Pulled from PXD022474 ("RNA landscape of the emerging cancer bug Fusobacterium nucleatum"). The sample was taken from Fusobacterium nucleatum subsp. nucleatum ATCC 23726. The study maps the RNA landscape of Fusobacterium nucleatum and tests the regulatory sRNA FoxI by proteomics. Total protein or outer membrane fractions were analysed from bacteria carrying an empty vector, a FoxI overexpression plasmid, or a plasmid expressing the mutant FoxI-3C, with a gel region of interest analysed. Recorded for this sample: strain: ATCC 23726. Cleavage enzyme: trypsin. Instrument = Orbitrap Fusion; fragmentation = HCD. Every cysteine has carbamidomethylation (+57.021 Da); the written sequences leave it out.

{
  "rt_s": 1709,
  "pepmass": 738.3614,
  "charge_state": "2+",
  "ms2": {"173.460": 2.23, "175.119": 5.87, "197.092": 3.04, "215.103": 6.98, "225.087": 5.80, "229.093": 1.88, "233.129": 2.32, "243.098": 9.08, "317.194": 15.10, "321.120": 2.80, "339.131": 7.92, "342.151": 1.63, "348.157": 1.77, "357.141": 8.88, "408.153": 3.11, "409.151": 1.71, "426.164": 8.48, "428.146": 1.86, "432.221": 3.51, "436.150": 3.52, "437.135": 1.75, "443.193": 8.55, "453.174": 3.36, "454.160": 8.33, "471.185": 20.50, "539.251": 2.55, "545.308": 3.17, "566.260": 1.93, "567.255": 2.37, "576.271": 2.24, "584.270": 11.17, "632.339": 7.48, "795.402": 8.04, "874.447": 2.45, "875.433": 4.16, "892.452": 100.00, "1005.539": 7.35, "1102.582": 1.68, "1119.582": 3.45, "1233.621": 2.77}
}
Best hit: [Delta:H(2)C(2)]-ESNNLPYSLDAAR
Conf.: fairly confident, 85%
Could also be: none
Monoisotopic mass: 1474.7052 Da; Bond coverage: 10 of 12; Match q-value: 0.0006; Protein: Acyl-CoA dehydrogenase, C-terminal domain protein (bcd2, D5RDU9); Protein positions: 308-320; Species: Fusobacterium nucleatum
Assigned peaks:
y1	175.119
a2	215.103
b2-H2O	225.087
int. NN	229.093
b2	243.098
y3	317.194
b3-H2O	339.131
int. PYS	348.157
b3	357.141
y4	432.221
a4	443.193
b4-H2O	453.174
b4-NH3	454.160
b4	471.185
y5	545.308
b5-H2O	566.260
int. PYSLD	576.271
b5	584.270
y6	632.339
y7	795.402
y8-H2O	874.447
y8-NH3	875.433
y8	892.452
y9	1005.539
y10	1119.582
y11	1233.621